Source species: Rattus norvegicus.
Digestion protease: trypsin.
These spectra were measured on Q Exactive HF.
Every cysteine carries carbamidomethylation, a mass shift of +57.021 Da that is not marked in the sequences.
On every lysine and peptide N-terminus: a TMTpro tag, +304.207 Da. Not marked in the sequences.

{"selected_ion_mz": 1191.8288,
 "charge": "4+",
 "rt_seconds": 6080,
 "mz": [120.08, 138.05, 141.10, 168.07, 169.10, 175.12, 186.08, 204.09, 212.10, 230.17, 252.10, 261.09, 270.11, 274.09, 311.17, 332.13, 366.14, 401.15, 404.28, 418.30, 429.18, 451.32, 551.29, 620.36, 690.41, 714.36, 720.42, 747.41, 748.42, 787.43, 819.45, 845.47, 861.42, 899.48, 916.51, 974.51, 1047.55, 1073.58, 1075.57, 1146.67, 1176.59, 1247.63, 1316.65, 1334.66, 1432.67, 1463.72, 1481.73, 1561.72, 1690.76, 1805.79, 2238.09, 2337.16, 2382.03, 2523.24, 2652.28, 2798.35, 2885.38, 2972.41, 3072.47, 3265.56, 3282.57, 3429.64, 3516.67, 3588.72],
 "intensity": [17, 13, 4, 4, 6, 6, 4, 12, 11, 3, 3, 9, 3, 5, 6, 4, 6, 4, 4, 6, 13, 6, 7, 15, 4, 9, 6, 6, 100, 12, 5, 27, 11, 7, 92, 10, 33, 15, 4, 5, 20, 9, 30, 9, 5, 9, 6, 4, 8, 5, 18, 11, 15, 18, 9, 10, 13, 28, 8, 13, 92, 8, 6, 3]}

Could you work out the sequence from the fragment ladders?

The precursor appears at m/z 1191.8288 with charge 4+; its neutral mass is 4763.286 Da.

y ladder, read from the C-terminal end, beginning with water plus a proton (19.018):
y1 175.12: +156.10 = R
y 551.29: +376.17 = a gap of unknown composition
y 714.36: +163.07 = Y
y 861.42: +147.06 = F
y 974.51: +113.09 = L/I
y 1073.58: +99.07 = V
y 1432.67: +359.09 = a gap of unknown composition
y 1561.72: +129.05 = E
y 1690.76: +129.04 = E
y 1805.79: +115.03 = D
y 2238.09: +432.30 = K(+304.21)
y 2337.16: +99.07 = V
y 2523.24: +186.08 = W
y 2652.28: +129.04 = E
y 3072.47: +420.19 = a gap of unknown composition
y 3588.72: +516.25 = a gap of unknown composition
Gap from the last y ion to MH+: 1175.57 = a gap of unknown composition

b ladder, starting at 1.007 for a proton, read from the N-terminus:
b1 418.30: +417.29 = L/I with the terminal +304.21
b3 620.36: +202.06 = maybe A + M, or D + S; order not shown
b4 748.42: +128.06 = Q
b5 845.47: +97.05 = P
b6 916.51: +71.04 = A
b7 1047.55: +131.04 = M
b8 1176.59: +129.04 = E
b9 1247.63: +71.04 = A
b10 1334.66: +87.03 = S
b11 1481.73: +147.07 = F

Between the cleavages of b 1481.73 and y 3072.47, by the precursor mass: 211.10 = maybe N + P; order not shown

What the steps support is L{202.06}QPAMEASF{211.10}{420.19}EWVKDEE{359.09}VLFY{376.17}R; they leave the rest open. Each L may be isoleucine.

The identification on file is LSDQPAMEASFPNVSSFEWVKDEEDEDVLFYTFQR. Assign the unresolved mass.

SD weighs 202.059, for the gap of 202.06.
PN weighs 211.096, for the gap of 211.10.
VSSF weighs 420.201, for the gap of 420.19.
DED weighs 359.096, for the gap of 359.09.
TFQ weighs 376.175, for the gap of 376.17.
Total: 4763.287 Da calculated, 4763.286 Da from the precursor.

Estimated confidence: confident
Fragment ions:
175.12,y1
551.29,y4
714.36,y5
861.42,y6
974.51,y7
1073.58,y8
1432.67,y11
1561.72,y12
1690.76,y13
1805.79,y14
2238.09,y15
2337.16,y16
2523.24,y17
2652.28,y18
3072.47,y22
3588.72,y27
418.30,b1
620.36,b3
748.42,b4
845.47,b5
916.51,b6
1047.55,b7
1176.59,b8
1247.63,b9
1334.66,b10
1481.73,b11
3265.56,y24-H2O
899.48,b6-NH3
1316.65,b10-H2O
1463.72,b11-H2O
3429.64,b25-H2O
720.42,a4
141.10,internal-PA-CO
169.10,internal-PA
212.10,internal-PN
261.09,internal-ME
311.17,internal-PNV
332.13,internal-AME
429.18,internal-PAME
120.08,Imm-F